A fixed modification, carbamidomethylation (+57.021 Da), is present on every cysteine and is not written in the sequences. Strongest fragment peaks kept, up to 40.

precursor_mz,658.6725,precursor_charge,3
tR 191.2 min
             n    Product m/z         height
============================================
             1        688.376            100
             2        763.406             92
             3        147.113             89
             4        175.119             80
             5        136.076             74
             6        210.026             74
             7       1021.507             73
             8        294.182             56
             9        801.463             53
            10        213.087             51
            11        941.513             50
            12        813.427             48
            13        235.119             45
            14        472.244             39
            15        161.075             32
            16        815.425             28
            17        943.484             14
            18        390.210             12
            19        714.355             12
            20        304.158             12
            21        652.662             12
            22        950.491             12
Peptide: HPDVPPAVFAHMWQTLK, highly likely
Chemical formula: C93H136N24O22S; Mass error: -1.3 ppm; Backbone bonds with an ion: 6 of 16; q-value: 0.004; Organism: Pseudomonas putida; Neutral mass: 1972.996 Da
Peak identities:
147.113 → y(1)
943.484 → y(7)
472.244 → y(7)++
763.406 → y(13)++
235.119 → b(2)
714.355 → b(7)
813.427 → b(8)
294.182 → internal VPP

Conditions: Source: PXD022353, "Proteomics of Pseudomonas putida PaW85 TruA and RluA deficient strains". Taxon: Pseudomonas putida KT2440. Cells grown in M9 glucose + casamino acids to mid-log (OD580 ~1.0); whole-cell proteome trypsin digested; label-free LC-MS/MS on Agilent 1200 nanoLC with LTQ Orbitrap XL; MaxQuant/Perseus quantification. The sample was digested using trypsin. Instrument of acquisition: LTQ Orbitrap XL.